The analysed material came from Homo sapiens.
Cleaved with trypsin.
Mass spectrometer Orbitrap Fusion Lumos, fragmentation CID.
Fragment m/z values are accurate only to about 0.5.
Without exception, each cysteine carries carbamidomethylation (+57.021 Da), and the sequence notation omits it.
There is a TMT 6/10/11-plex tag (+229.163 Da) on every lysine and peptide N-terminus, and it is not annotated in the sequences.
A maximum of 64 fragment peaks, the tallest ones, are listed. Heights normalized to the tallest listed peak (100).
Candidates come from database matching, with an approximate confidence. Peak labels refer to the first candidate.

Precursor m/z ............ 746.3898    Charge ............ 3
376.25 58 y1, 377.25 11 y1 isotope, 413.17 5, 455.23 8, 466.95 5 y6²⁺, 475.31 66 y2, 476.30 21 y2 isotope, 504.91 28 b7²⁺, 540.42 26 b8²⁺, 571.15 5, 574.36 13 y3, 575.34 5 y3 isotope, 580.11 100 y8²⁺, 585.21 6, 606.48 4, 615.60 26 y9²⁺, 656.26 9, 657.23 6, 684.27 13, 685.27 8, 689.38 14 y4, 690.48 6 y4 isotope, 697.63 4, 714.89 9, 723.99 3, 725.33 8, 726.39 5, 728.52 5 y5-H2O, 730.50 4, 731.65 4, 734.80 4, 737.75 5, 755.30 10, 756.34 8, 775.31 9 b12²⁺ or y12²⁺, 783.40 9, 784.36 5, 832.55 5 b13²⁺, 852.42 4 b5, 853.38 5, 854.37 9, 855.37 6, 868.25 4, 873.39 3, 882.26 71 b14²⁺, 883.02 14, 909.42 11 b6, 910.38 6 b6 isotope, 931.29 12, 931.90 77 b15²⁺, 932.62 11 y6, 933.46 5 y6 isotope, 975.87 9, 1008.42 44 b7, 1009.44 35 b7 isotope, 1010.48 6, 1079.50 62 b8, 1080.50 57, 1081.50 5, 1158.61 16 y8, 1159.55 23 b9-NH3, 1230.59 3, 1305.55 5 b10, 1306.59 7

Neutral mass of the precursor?
Neutral mass: 2236.148 Da; formula: (m/z − 1.00728) × 3.

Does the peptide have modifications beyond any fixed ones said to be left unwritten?
No, none.

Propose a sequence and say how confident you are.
{"ENSEYGVAPEWGDVVK": "99%"}

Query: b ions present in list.
b5, b6, b7, b8, b10, b13, b14 and b15.

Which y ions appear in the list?
y1, y2, y3, y4, y6, y8 and y9.

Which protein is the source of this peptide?
Chromodomain-helicase-DNA-binding protein 9 (CHD9, Q3L8U1), residues 2589 to 2604.